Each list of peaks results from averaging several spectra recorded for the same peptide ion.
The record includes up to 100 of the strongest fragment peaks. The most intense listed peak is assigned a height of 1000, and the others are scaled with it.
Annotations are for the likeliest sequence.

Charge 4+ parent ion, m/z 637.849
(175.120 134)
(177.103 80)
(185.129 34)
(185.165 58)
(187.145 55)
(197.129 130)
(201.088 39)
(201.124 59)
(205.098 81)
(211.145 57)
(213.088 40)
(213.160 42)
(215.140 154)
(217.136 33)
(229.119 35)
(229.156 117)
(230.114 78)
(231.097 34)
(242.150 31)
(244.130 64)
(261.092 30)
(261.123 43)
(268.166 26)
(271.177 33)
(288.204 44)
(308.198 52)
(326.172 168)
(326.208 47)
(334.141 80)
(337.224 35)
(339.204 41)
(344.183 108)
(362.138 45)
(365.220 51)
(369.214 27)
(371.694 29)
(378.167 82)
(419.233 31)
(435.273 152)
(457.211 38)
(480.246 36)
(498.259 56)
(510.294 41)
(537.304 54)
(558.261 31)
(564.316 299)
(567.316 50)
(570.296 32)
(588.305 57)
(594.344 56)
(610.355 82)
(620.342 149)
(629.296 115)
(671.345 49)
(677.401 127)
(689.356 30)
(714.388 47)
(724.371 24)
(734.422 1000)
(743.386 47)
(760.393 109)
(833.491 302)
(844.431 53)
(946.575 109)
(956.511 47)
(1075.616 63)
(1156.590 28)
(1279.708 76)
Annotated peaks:
175.12,y1
177.10,internal-GF-CO
185.13,internal-AL
185.17,internal-LV-CO
187.15,a2
197.13,b2-H2O
201.09,internal-EA
201.12,internal-VE-CO
205.10,internal-GF
213.09,internal-TE-H2O
213.16,internal-LV
215.14,b2
229.12,internal-VE
231.10,internal-TE
242.15,internal-ALG
261.09,internal-EM
268.17,internal-APV
271.18,y2-NH3
288.20,y2
326.17,b3-H2O
334.14,internal-GFE
339.20,y5++
344.18,b3
362.14,internal-TEM
369.21,internal-TAPV
435.27,y3
457.21,b4-H2O
510.29,internal-PVEAL
564.32,y4
567.32,internal-PVEALG
570.30,b5-H2O
588.31,b5
671.35,b6-H2O
677.40,y5
689.36,b6
734.42,y6
760.39,b7
833.49,y7
946.58,y8
956.51,b9
1075.62,y9
1156.59,b11
1279.71,y11
Call: LTEMITAPVEALGFELVGIEFIR
Conf.: 99%
Calculated monoisotopic mass: 2547.3658 Da | Explained intensity: 74% | Bonds covered: 17 of 22 | Order taken from the database: L1-T2, M4-I5, P8-V9, E10-A11, G13-F14

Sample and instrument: Sample origin: Escherichia coli. Fragmentation type: HCD.